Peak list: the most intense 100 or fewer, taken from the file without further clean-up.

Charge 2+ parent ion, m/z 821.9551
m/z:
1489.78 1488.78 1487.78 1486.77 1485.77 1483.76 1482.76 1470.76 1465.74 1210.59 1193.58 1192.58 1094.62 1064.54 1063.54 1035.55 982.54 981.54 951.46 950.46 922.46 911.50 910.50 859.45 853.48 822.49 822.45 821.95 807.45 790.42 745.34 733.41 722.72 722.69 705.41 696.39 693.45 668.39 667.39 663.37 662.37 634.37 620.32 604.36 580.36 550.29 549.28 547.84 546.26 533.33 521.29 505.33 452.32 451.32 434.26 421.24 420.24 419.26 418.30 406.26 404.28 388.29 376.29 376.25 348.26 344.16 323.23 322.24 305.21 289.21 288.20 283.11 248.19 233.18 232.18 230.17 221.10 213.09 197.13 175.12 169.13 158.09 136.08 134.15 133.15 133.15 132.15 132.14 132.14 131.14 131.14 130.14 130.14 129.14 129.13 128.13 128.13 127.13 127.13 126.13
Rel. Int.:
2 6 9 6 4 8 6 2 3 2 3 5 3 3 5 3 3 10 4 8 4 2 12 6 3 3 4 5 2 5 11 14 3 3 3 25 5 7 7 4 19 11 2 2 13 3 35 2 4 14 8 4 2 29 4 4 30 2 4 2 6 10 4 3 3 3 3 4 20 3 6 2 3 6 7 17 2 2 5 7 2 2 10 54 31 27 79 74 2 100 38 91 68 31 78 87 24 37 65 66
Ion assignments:
mz,ion
451.32,y_1 +K(tmtpro)
580.36,y_2 +E
693.45,y_3 +I
853.48,y_4 +C(cam)
910.50,y_5 +G
981.54,y_6 +A
1094.62,y_7 +I
420.24,b_1 +(tmtpro)-D
549.28,b_2 +E
662.37,b_3 +I
733.41,b_4 +A
790.42,b_5 +G
950.46,b_6 +C(cam)
1063.54,b_7 +I
1192.58,b_8 +E
521.29,a_2
634.37,a_3
705.41,a_4
922.46,a_6
1035.55,a_7
821.95,prec(2+)
305.21,intact tag
126.13,reporter
127.13,reporter
127.13,reporter
128.13,reporter
128.13,reporter
129.13,reporter
129.14,reporter
130.14,reporter
130.14,reporter
131.14,reporter
131.14,reporter
132.14,reporter
132.14,reporter
132.15,reporter
133.15,reporter
133.15,reporter
134.15,reporter
421.24,b_1 13C
452.32,y_1 13C
550.29,b_2 13C
663.37,b_3 13C
822.45,prec(2+) 13C
911.50,y_5 13C
951.46,b_6 13C
982.54,y_6 13C
1064.54,b_7 13C
1193.58,b_8 13C
Hits:
- (tmtpro)-DEIAGC(cam)IEK(tmtpro) - 99%
Modified residues: a TMTpro tag on the N-terminus, carbamidomethylation on C6 and a TMTpro tag on K9
Chemical formula: C58[13C]14H121N13[15N]4O23S
Theoretical neutral mass: 1641.8893 Da
Bond coverage: 8 of 8
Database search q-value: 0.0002
From protein: 26S proteasome non-ATPase regulatory subunit 8 (Psmd8, F1LMQ3)
Position in protein: 272-280
Species: Rattus norvegicus
Observed mass: 1641.896 Da
Residues whose order the peaks leave open: none

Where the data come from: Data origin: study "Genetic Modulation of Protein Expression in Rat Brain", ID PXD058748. The sample was sourced from Rattus norvegicus. The protease here was trypsin. How were the spectra acquired? On Orbitrap Fusion, using HCD.